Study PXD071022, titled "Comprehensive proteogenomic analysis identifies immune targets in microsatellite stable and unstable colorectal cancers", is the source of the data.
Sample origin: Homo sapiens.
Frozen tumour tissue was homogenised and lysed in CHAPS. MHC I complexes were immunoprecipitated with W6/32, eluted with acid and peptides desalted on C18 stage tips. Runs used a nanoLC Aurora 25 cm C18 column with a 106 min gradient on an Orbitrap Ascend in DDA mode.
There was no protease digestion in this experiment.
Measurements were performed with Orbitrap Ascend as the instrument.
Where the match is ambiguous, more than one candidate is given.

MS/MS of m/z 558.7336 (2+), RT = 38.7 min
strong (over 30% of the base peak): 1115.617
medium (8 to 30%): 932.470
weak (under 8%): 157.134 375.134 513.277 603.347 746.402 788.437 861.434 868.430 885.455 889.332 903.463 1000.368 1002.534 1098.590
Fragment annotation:
889.332  y7+
1000.368  y8-NH3+
Best candidate: VQDESHSEW (low, 60%)